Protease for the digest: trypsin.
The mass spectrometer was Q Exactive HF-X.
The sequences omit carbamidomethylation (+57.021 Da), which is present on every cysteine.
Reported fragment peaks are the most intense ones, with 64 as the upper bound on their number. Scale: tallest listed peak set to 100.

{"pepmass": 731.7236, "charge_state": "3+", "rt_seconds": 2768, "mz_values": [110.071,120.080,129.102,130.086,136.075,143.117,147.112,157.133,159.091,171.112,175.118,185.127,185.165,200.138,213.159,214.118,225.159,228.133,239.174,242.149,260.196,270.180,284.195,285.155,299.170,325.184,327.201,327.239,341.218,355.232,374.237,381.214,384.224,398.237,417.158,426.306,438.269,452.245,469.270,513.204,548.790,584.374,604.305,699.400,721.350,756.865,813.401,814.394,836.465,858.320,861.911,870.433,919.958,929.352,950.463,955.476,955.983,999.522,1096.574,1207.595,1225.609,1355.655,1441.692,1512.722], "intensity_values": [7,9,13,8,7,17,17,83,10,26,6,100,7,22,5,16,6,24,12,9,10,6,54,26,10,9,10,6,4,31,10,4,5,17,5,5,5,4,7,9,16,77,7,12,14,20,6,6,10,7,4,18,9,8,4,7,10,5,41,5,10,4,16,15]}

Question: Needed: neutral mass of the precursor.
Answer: 2192.149 Da, obtained as 3 × (m/z − 1.00728).

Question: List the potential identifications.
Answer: ALVAVNLASEEPYHDPLNIK
Assignment confidence: 99%
Also possible: none

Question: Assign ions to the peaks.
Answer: 147.112 is y1; 260.196 is y2; 374.237 is y3; 584.374 is y5; 699.400 is y6; 836.465 is y7; 999.522 is y8; 1096.574 is y9; 548.790 is y9^2; 1225.609 is y10; 1441.692 is y12; 721.350 is y12^2; 1512.722 is y13; 756.865 is y13^2; 813.401 is y14^2; 870.433 is y15^2; 919.958 is y16^2; 955.476 is y17^2; 185.127 is b2; 284.195 is b3; 355.232 is b4; 129.102 is y1-H2O; 130.086 is y1-NH3; 1207.595 is y10-H2O; 604.305 is y10-H2O^2; 861.911 is y15-NH3^2; 157.133 is a2; 327.239 is a4; 143.117 is int VA-CO; 171.112 is int VA; 185.165 is int LV-CO; 200.138 is int NL-CO; 213.159 is int LV; 214.118 is int VN; 228.133 is int NL; 270.180 is int VAV; 285.155 is int AVN; 299.170 is int NLA; 325.184 is int PLN; 327.201 is int VNL; 341.218 is int LNI; 384.224 is int VAVN; 398.237 is int AVNL; 417.158 is int ASEE; 438.269 is int PLNI; 513.204 is int PYHD; 110.071 is H immonium; 136.075 is Y immonium; 955.983 is y17^2+i

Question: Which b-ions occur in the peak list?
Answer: b2, b3 and b4.

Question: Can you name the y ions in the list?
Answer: y1, y2, y3, y5, y6, y7, y8, y9, y10, y12, y13, y14, y15, y16 and y17.

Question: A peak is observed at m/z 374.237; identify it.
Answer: The ion y3 gives the peak at m/z 374.237; it corresponds to the last 3 residues (NIK), charge 1+.